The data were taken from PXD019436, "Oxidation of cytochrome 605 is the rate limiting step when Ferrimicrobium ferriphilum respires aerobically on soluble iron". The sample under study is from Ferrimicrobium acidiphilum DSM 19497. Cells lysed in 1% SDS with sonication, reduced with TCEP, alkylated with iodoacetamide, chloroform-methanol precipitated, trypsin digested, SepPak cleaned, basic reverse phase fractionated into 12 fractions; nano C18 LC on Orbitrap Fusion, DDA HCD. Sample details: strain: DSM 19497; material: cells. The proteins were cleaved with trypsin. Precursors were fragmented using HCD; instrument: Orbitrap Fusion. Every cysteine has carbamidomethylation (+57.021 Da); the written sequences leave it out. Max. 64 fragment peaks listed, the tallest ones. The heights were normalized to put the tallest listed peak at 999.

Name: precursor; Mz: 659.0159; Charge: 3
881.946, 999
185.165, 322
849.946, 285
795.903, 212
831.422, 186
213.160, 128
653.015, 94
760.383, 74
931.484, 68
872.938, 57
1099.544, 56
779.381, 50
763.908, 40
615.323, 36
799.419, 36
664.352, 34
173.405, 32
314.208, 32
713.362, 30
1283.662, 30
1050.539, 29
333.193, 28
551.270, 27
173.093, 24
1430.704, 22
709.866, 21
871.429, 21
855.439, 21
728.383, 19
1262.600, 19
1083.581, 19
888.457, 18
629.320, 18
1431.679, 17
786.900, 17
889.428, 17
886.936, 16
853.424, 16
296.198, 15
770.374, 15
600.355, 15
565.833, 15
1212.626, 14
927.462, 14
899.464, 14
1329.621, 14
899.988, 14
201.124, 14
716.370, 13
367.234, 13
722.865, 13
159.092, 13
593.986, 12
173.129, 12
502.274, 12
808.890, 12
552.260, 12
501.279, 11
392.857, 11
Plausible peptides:
  LVTAATRPDGTIDLAM(+15.99)WK	98%
Modifications: oxidation on M16
Elemental formula: C87H143N23O27S
Calculated mass: 1974.0244 Da
Intensity explained: 84%
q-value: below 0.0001
Organism: Ferrimicrobium acidiphilum
Precursor neutral mass: 1974.026 Da
Marked peaks: {"333.19": "y2", "551.27": "y4", "664.35": "y5", "779.38": "y6", "1050.54": "y9", "1262.60": "y11", "709.87": "y12++", "760.38": "y13++", "795.90": "y14++", "831.42": "y15++", "881.95": "y16++", "931.48": "y17++", "213.16": "b2", "314.21": "b3", "1083.58": "b11", "600.36": "y5-CH4SO", "728.38": "y13-CH4SO++", "763.91": "y14-CH4SO++", "786.90": "y14-H2O++", "799.42": "y15-CH4SO++", "849.95": "y16-CH4SO++", "872.94": "y16-H2O++", "296.20": "b3-H2O", "367.23": "b4-H2O", "185.17": "a2", "653.02": "parent-H2O+++", "173.09": "internal TA", "173.13": "internal VT-CO", "201.12": "internal VT", "159.09": "Imm-W"}